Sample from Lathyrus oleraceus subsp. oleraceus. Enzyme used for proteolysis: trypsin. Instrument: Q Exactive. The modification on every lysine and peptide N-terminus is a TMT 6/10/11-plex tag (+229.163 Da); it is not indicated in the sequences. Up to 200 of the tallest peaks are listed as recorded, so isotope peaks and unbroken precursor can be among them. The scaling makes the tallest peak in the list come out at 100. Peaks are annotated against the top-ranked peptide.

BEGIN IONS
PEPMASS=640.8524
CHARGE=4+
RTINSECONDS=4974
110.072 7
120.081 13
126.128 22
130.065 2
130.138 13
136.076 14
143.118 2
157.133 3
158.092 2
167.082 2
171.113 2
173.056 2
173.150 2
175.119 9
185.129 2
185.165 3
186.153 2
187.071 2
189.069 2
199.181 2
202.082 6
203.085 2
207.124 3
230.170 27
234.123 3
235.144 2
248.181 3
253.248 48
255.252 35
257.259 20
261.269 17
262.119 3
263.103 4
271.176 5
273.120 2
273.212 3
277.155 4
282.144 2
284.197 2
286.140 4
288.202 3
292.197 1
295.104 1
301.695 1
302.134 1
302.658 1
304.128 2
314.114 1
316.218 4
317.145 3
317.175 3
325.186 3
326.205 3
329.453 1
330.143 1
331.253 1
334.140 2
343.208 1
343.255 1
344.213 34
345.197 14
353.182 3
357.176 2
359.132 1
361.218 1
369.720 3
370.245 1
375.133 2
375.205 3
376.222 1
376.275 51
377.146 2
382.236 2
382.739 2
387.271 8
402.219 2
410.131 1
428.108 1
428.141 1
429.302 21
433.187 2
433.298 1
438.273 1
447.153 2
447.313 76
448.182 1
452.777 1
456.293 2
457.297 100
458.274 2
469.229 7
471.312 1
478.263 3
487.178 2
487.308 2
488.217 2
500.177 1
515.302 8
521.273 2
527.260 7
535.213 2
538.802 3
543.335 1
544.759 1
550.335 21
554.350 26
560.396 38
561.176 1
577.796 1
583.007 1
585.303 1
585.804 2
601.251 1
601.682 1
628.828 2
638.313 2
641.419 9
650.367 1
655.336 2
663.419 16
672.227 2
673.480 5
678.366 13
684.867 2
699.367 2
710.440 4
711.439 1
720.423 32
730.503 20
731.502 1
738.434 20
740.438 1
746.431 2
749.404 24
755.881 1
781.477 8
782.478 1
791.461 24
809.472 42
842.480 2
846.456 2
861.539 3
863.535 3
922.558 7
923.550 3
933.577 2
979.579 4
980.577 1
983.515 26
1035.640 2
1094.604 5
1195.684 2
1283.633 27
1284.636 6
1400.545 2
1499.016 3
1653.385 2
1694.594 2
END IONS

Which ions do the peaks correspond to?
376.275 y1 +K, 447.313 y2 +A, 560.396 y3 +L, 673.480 y4 +L, 730.503 y5 +G, 861.539 y6 +M, 344.213 b1 +N, 457.297 b2 +L, 554.350 b3 +P, 738.434 b5 +PS, 809.472 b6 +A, 922.558 b7 +L, 979.579 b8 +G, 1094.604 b9 +D, 515.302 y8-H2O²⁺, 720.423 b5-H2O, 791.461 b6-H2O, 316.218 a1, 429.302 a2, 710.440 a5, 781.477 a6, 143.118 internal-LG-CO, 157.133 internal-AL-CO, 171.113 internal-LG, 173.056 internal-GD, 185.129 internal-AL, 187.071 internal-DA, 189.069 internal-MG, 202.082 internal-SN, 203.085 internal-AM, 234.123 internal-NF-CO, 262.119 internal-NF, 263.103 internal-FD, 273.120 internal-ASN, 282.144 internal-PPS, 284.197 internal-GLL, 286.140 internal-LGD, 334.140 internal-FDA, 353.182 internal-PPSA, 357.176 internal-ALGD, 375.133 internal-DAMG, 377.146 internal-NFD, 448.182 internal-NFDA, 120.081 immonium F, 230.170 intact tag, 126.128 reporter, 130.138 reporter, 711.439 a5 isotope, 731.502 y5 isotope, 782.478 a6 isotope, 980.577 b8 isotope

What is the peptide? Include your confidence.
NLPPSALGDASNFDAMGLLAK, confident, 99%

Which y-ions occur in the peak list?
y1, y2, y3, y4, y5 and y6.